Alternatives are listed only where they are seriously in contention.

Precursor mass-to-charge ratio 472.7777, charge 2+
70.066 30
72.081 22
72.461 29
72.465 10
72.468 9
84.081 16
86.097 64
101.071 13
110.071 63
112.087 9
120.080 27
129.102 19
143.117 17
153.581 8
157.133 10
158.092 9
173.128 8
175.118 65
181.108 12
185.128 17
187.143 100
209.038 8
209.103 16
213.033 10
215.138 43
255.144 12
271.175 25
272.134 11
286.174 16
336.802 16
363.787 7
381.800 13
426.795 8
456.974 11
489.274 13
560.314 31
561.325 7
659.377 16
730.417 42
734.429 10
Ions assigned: 175.118: y1, 489.274: y4, 560.314: y5, 659.377: y6, 730.417: y7, 215.138: b2, 286.174: b3, 158.092: y1-NH3, 272.134: y2-NH3, 187.143: a2, 157.133: internal-LA-CO, 185.128: internal-LA, 72.081: V immonium, 86.097: L/I immonium, 112.087: R-NH3 immonium
What it could be:
1. TLAVASINR | 99%
Elemental formula: C40H73N13O13 | Calculated mass: 943.5451 Da | Precursor error: -4.5 ppm | Protein: Ferredoxin--NAD(+) reductase (NITMOv2_1384, A0A0K2GA10) | Location: 485-493 | Precursor neutral mass: 943.541 Da | Order not fixed by the main ion series: T1-L2, S6-N8

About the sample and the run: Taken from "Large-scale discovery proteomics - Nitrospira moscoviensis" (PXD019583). The sample comes from Nitrospira moscoviensis. Experimental condition: run type: fraction series; strain: M-1; genome: NZ_CP011801.1; material: cells; medium: NOB mineral salts medium with nitrite; setting: membrane bioreactor, steady state; extract: soluble protein fraction, high pH reversed-phase fractionated; fraction: high pH fraction 8. Protein cleavage by trypsin. The measurements were made on Q Exactive.